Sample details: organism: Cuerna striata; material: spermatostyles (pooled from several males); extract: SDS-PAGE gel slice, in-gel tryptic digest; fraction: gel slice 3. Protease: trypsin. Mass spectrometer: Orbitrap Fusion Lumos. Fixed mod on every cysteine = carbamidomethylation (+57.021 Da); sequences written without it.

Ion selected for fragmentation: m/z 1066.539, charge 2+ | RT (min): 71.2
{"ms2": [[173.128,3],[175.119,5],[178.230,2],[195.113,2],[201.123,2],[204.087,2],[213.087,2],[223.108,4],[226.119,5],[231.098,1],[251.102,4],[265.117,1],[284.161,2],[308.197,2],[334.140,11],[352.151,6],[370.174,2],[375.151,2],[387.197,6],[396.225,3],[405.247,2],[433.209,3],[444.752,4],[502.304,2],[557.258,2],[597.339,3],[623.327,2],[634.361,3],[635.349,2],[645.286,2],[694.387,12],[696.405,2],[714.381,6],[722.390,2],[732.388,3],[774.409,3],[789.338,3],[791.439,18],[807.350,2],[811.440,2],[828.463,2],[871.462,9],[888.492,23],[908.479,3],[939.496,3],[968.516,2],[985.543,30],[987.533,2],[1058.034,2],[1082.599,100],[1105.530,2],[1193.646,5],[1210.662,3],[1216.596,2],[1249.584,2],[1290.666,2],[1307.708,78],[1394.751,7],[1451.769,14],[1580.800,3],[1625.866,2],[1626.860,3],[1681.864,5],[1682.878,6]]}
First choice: SYTVTEGSPQPPPPPPIPDR, probability 99%
Elemental formula: C96H146N24O31; Calculated monoisotopic mass: 2131.0586 Da; Residues the ladder does not order: S1-Y2, P16-I17, P18-D19
Labelled peaks: 173.128 = TV-CO internal, 175.119 = y(1), 195.113 = PP internal, 201.123 = TV internal, 213.087 = PD internal, 223.108 = a(2), 226.119 = PQ internal, 231.098 = TE internal, 251.102 = b(2), 265.117 = YT internal, 308.197 = PPI internal, 334.140 = b(3)-H2O, 352.151 = b(3), 370.174 = y(3)-NH3, 375.151 = TEGS internal, 387.197 = y(3), 405.247 = PPPI internal, 433.209 = b(4)-H2O, 502.304 = PPPPI internal, 597.339 = y(5), 694.387 = y(6), 774.409 = y(7)-NH3, 791.439 = y(7), 807.350 = b(8)-H2O, 871.462 = y(8)-NH3, 888.492 = y(8), 968.516 = y(9)-NH3, 985.543 = y(9), 1058.034 = precursor-NH3²⁺, 1082.599 = y(10), 1193.646 = y(11)-NH3, 1210.662 = y(11), 1290.666 = y(12)-NH3, 1307.708 = y(12), 1394.751 = y(13), 1451.769 = y(14), 1580.800 = y(15), 1681.864 = y(16), 1682.878 = y(16) iso1